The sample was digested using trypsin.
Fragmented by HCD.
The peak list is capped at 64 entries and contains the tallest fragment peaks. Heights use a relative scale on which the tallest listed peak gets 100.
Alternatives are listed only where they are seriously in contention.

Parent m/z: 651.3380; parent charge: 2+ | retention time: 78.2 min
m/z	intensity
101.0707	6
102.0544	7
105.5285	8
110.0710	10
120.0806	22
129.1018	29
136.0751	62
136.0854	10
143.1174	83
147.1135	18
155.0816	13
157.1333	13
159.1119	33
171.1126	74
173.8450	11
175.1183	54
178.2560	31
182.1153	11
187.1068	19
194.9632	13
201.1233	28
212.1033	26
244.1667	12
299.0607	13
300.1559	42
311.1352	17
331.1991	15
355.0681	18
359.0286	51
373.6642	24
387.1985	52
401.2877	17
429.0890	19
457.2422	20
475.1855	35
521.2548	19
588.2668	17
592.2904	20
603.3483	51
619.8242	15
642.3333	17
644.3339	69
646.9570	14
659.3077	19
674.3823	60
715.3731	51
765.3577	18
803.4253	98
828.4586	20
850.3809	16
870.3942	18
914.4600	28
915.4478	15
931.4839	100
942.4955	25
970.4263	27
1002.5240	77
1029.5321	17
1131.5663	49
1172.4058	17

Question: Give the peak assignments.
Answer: y8 931.4839, y7 803.4253, a2 143.1174, y9 1002.5240, b2 171.1126, y6 674.3823, y1 175.1183, y5 603.3483, y10 1131.5663, b3 300.1559, y8-NH3 914.4600, y8-H2O++ 457.2422, precursor-H2O++ 642.3333, y3 401.2877, imm(E) 102.0544, imm(Q) 101.0707

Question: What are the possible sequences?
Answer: GIEAQEASDLIR
Conf.: 0.99
Next best: none